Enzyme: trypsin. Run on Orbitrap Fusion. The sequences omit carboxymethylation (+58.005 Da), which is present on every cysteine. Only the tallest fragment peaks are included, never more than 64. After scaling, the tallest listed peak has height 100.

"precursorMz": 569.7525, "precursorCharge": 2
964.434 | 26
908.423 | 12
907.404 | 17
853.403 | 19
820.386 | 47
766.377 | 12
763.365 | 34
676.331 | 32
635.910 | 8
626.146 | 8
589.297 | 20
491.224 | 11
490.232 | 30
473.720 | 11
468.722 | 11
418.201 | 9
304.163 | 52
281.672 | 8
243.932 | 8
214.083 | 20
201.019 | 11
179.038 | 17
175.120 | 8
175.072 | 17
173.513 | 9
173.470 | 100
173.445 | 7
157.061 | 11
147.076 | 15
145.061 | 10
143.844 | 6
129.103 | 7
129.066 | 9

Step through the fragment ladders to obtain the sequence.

Precursor m/z = 569.7525, charge = 2+, neutral mass = 1137.490 Da.

The y-ion series, read from the C-terminus, with a start of 19.018 (water plus a proton):
y1 175.120: +156.102 = R
y2 304.163: +129.043 = E
y(n) 490.232: +186.069 = tentatively W, or A + D, or E + G, order unknown
y(n) 589.297: +99.065 = V
y(n) 676.331: +87.034 = S
y(n) 763.365: +87.034 = S
y(n) 820.386: +57.021 = G
y(n) 964.434: +144.048 = tentatively G + S, order unknown
Delta (MH+ - last y): 174.06 = possibly S + S

Result: <174.06><144.048>GSSV<186.069>ER, incomplete where a mass is shown.

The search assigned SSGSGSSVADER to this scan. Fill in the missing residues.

SS weighs 174.064, for the gap of 174.06.
GS weighs 144.053, for the gap of 144.048.
AD weighs 186.064, for the gap of 186.069.
Its calculated mass is 1137.490 Da, and the precursor gives 1137.490.

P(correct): 99%
Peaks accounted for: 304.163 is y2, 820.386 is y8, 763.365 is y7, 676.331 is y6, 490.232 is y4, 964.434 is y10, 214.083 is b3-18, 589.297 is y5, 175.072 is b2, 147.076 is a2, 473.720 is y10-18(2+), 157.061 is b2-18, 145.061 is internal SG, 175.120 is y1